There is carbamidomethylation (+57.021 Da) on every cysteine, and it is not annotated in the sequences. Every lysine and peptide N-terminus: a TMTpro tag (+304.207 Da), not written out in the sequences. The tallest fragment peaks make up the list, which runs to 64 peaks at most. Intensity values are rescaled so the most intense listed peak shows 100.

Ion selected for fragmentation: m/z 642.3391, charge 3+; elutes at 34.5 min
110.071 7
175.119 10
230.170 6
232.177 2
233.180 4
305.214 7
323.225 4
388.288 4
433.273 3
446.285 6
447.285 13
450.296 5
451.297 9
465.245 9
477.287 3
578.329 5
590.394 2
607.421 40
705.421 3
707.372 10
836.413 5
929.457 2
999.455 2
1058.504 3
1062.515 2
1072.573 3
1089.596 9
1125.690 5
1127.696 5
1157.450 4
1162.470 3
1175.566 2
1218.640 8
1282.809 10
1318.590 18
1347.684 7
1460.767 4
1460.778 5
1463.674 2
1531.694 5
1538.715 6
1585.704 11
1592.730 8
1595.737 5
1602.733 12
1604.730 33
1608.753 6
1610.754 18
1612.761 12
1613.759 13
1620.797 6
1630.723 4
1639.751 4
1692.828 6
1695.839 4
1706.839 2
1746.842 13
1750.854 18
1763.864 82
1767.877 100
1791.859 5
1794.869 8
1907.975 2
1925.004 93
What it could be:
1. CLEENN[Ammonia-loss]GVDKR | 0.30
2. CLEEN[Ammonia-loss]NGVDKR | 0.30
3. CIEENN[Ammonia-loss]GVDKR | 0.05
Fragment matches (top candidate): parent = 1925.004, y2 = 607.421, b9 = 1318.590, b3 = 707.372, y1 = 175.119, y7 = 1089.596, b1 = 465.245, y8 = 1218.640, y9 = 1347.684, whole tag = 305.214, b2 = 578.329, b4 = 836.413, y10 = 1460.767, y3-17 = 705.421, y7-17 = 1072.573, y2-17 = 590.394

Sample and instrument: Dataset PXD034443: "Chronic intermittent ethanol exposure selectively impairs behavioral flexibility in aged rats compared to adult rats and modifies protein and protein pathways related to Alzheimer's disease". The sample material stems from Rattus norvegicus. Sample details: material: hippocampus; time: aged (70 weeks old at start); tmt mix: ethanol gavage and water gavage rats; fraction: 15. Enzymatic digestion was performed using trypsin. Which instrument? Q Exactive HF.